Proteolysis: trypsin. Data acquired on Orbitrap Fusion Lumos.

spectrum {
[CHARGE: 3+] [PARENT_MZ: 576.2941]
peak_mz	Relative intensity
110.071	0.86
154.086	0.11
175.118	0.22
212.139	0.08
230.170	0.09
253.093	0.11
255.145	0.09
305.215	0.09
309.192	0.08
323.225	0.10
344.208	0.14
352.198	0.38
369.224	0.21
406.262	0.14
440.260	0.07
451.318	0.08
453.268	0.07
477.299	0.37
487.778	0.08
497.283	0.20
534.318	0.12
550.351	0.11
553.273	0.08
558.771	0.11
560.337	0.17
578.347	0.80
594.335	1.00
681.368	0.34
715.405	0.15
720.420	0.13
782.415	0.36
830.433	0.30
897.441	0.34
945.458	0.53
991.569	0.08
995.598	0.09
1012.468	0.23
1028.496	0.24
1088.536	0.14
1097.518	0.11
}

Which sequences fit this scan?
[TMTpro]-TATHDDTSPGAPPR - 99%

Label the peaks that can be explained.
- 110.071: immonium H
- 175.118: y1
- 253.093: int(HD)
- 255.145: y2-NH3
- 305.215: intact tag
- 352.198: y3-NH3
- 369.224: y3
- 406.262: b1
- 440.260: y4
- 477.299: b2
- 497.283: y5
- 550.351: a3
- 560.337: b3-H2O
- 578.347: b3
- 594.335: y6
- 681.368: y7
- 715.405: b4
- 782.415: y8
- 830.433: b5
- 897.441: y9
- 945.458: b6
- 1012.468: y10
- 1028.496: b7-H2O

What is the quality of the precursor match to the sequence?
With a calculated m/z of 576.2942, the error comes to -0.1 ppm.

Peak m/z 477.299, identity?
The ion observed at m/z 477.299 is b2. It represents the first 2 residues (TA), charge 1+.

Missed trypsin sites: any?
None present.

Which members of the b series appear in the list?
b1, b2, b3, b4, b5 and b6.